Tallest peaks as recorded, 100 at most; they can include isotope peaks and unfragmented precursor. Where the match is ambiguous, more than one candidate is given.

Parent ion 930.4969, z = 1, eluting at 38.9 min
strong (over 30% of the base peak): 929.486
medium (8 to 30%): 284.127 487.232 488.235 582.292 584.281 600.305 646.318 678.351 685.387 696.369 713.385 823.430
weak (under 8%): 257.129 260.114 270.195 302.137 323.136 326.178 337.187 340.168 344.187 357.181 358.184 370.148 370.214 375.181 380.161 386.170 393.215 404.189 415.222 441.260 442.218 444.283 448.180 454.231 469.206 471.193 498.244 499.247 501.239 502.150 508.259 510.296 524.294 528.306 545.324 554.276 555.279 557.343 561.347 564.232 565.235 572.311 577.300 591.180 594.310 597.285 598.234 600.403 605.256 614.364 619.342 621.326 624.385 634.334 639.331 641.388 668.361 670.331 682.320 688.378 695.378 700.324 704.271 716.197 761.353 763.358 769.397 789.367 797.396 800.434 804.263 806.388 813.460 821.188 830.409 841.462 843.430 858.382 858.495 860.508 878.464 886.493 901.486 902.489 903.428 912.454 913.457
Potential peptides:
- GQAETLLQA	99%
Elemental formula: C39H67N11O15
Mass error: +8.4 ppm
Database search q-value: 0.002
Organism: Homo sapiens
Order taken from the database: G1-A3
Explained peaks: b3 at 257.129; int. AET-H2O at 284.127; int. AET at 302.137; int. ETL-H2O at 326.178; int. ETL at 344.187; b4 at 386.170; int. AETL at 415.222; y4 at 444.283; b5-H2O at 469.206; b5 at 487.232; y5-NH3 at 528.306; y5 at 545.324; a6 at 572.311; b6-H2O at 582.292; b6 at 600.305; a7 at 685.387; b7-H2O at 695.378; b7-NH3 at 696.369; b7 at 713.385; a8 at 813.460; b8-H2O at 823.430; b8 at 841.462; prec-H2O at 912.454; prec-H2O iso1 at 913.457

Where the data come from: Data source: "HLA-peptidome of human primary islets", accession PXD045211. Organism of origin: Homo sapiens. Measurement was carried out with no protease digestion. Data were collected on timsTOF SCP.